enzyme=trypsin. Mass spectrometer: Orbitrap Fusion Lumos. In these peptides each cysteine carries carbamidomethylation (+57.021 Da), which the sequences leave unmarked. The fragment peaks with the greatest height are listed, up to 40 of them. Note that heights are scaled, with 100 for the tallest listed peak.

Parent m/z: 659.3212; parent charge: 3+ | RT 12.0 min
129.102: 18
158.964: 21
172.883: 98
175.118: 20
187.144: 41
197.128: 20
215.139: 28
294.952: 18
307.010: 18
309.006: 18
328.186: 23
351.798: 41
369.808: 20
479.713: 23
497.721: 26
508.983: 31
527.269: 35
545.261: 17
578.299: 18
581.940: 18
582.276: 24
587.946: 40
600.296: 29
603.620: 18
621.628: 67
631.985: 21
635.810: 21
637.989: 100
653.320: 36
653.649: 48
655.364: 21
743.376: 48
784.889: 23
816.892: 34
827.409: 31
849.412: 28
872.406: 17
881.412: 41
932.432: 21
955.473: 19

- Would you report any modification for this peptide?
  Yes, it carries oxidation on M4.

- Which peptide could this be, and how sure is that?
  LTEM(ox)SKDSLQGDKGHASR
Match probability: 99%

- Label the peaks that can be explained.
  y1 (175.118), a2 (187.144), b2-18 (197.128), b2 (215.139), y6^2 (328.186), y5 (527.269), y11^2 (578.299), y16^3 (587.946), y17^3 (621.628), y12^2 (635.810), parent-64^3 (637.989), parent-18^3 (653.320), parent-17^3 (653.649), y6 (655.364), y14^2 (743.376), y15-64^2 (784.889), y15^2 (816.892), y8 (827.409), y16-64^2 (849.412), y16-18^2 (872.406), y16^2 (881.412), y9 (955.473)